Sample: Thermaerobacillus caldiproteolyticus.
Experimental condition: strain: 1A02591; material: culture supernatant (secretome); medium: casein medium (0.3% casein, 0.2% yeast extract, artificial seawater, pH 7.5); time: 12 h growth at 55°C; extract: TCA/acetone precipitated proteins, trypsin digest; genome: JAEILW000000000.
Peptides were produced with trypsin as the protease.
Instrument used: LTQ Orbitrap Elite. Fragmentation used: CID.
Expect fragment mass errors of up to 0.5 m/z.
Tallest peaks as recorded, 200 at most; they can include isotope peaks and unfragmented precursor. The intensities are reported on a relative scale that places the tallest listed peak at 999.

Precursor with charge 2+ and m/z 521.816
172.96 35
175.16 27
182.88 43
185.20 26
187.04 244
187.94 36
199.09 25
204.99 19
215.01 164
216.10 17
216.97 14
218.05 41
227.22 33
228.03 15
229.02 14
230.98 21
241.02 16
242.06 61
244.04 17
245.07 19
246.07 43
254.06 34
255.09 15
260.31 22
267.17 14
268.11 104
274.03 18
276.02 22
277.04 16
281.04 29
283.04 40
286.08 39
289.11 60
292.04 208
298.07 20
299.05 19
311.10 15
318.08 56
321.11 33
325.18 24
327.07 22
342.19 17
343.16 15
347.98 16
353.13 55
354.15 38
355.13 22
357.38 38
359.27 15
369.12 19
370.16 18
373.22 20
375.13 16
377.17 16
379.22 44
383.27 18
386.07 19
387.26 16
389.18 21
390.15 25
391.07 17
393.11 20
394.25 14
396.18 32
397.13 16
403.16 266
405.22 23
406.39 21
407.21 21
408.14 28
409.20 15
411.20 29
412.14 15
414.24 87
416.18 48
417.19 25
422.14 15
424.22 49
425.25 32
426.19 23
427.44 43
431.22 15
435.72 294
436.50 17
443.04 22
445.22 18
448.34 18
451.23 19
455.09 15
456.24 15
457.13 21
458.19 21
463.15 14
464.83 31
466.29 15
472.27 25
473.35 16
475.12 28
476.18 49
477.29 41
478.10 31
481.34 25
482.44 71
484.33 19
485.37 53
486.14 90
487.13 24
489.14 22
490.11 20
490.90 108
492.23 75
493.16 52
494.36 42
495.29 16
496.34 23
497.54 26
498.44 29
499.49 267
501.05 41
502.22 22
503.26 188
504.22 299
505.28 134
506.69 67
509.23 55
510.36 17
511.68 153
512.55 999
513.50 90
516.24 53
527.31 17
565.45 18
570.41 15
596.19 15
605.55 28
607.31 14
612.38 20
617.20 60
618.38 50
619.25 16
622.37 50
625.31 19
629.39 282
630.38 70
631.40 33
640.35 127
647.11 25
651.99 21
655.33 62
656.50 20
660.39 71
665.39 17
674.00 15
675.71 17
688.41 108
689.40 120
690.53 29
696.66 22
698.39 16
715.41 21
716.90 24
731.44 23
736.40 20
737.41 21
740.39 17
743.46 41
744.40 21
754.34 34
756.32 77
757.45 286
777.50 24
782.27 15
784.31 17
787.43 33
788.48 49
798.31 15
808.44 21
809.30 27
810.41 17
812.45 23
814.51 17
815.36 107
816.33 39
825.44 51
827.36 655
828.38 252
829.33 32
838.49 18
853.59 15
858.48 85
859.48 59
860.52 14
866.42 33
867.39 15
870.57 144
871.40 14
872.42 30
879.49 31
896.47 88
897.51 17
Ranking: {"ATLQLLNAAK": "near certain, 99%"}
Elemental formula: C46H83N13O14 | Share of listed intensity explained: 30% | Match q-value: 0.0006 | From protein: Enoyl-CoA hydratase (HNR31_000487, A0A7V9Z4D7) | Protein positions: 206-215 | Species: Thermaerobacillus caldiproteolyticus | Measured neutral mass: 1041.617 Da | Order not shown by the fragments: A1-T2
Labelled peaks: 218.05 y2, 289.11 y3, 403.16 y4, 629.39 y6, 757.45 y7, 870.57 y8, 435.72 y8++, 286.08 b3, 414.24 b4, 640.35 b6, 754.34 b7, 825.44 b8, 896.47 b9, 268.11 b3-H2O, 396.18 b4-H2O, 622.37 b6-H2O, 736.40 b7-H2O, 737.41 b7-NH3, 808.44 b8-NH3, 879.49 b9-NH3, 512.55 p-H2O++, 630.38 y6 isotope, 871.40 y8 isotope, 897.51 b9 isotope